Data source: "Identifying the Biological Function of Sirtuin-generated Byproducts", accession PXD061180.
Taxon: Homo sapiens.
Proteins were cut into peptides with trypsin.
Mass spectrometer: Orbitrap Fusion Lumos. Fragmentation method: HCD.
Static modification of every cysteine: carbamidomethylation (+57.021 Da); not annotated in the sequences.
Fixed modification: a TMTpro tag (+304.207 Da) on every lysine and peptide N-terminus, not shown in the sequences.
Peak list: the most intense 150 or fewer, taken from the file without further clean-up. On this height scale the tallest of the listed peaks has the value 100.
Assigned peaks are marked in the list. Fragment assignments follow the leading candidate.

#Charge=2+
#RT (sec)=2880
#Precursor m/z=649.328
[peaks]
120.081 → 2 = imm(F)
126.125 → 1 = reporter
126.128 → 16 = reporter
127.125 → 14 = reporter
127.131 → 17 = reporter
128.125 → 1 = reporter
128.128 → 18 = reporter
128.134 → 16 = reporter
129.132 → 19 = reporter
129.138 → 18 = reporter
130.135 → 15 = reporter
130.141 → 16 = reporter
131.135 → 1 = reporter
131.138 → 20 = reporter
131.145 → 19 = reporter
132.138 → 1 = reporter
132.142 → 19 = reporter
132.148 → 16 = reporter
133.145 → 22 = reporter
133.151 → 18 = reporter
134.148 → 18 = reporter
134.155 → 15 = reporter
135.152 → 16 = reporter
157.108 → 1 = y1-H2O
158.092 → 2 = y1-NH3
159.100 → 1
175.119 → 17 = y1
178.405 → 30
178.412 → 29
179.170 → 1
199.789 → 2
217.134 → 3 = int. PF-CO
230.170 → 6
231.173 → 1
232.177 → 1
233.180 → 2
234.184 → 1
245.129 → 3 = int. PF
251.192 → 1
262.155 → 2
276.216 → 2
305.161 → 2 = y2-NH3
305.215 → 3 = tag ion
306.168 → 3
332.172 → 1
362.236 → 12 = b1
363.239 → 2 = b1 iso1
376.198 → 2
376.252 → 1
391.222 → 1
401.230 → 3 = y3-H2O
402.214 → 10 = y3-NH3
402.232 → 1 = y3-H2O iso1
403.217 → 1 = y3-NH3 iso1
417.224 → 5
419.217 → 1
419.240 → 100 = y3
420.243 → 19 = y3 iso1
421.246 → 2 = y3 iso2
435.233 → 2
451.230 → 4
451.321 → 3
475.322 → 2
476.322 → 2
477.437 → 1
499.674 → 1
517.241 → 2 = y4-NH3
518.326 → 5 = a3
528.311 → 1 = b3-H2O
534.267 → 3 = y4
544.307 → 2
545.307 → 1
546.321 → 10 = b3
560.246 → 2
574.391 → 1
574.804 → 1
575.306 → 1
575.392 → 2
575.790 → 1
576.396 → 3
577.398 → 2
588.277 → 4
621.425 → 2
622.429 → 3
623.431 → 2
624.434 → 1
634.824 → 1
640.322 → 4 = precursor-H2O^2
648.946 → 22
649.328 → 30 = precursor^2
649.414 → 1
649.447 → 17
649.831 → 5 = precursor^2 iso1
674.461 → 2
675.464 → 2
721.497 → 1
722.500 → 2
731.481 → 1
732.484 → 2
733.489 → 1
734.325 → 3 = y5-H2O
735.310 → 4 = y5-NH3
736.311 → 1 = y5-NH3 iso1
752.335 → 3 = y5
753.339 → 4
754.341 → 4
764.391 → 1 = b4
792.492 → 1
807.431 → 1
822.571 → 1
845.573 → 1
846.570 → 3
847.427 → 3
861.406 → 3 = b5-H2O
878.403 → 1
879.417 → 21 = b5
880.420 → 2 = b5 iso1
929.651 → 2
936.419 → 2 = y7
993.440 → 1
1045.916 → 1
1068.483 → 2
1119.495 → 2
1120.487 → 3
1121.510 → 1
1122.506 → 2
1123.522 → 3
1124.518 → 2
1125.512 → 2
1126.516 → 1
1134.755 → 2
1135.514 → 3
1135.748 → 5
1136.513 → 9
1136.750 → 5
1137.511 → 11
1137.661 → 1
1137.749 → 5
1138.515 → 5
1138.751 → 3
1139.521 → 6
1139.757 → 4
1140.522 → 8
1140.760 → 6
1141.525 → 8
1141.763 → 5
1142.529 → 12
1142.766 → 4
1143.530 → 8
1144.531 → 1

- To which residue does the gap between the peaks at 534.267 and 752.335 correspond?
  Between the peaks lies a gap of 218.068, matching tryptophan (W) with dioxidation, for which the residue mass is 218.069.

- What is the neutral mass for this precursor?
  Take the m/z, subtract 1.00728, multiply what remains by 2, and you get 1296.641 Da.

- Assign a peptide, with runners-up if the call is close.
  GPSW[+31.9898]DPFR, probability 0.90